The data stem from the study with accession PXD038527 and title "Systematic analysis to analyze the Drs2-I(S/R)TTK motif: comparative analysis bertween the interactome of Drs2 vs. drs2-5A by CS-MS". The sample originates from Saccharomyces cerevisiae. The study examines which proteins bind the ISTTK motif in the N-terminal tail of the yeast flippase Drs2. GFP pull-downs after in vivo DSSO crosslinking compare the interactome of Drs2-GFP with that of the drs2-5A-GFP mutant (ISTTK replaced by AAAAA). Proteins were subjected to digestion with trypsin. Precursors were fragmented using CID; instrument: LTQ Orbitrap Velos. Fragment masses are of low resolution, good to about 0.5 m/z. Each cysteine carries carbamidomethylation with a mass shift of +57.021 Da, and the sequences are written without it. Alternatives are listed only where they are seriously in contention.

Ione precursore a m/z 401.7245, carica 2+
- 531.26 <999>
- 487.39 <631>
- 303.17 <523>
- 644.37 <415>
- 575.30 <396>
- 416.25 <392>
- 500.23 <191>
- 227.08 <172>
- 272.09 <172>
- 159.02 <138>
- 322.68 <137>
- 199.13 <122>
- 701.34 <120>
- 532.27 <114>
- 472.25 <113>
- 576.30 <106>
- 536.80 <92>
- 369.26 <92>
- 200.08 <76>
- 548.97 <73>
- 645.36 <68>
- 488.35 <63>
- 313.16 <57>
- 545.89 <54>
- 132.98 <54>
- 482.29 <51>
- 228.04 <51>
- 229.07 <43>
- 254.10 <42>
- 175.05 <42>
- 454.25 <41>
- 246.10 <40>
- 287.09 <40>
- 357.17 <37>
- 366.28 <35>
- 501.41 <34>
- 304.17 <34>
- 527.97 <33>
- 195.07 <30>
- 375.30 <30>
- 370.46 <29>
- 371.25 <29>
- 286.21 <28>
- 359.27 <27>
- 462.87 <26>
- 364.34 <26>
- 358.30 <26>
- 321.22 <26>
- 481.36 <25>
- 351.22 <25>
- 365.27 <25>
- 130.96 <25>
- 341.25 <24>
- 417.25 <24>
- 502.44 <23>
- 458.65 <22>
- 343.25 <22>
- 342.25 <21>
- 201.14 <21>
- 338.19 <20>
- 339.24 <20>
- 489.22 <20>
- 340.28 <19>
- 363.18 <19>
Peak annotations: 175.05 [y1 +R], 303.17 [y2 +Q], 416.25 [y3 +L], 701.34 [y6 +PTS], 199.13 [b2 +TP], 500.23 [b5 +TSL], 369.26 [b4-H2O], 482.29 [b5-H2O], 272.09 [a3], 472.25 [a5], 370.46 [b4-H2O isotope], 417.25 [y3 isotope], 501.41 [b5 isotope]
Best hit: TPTSLQR, 0.60
Neutral mass: 801.434 Da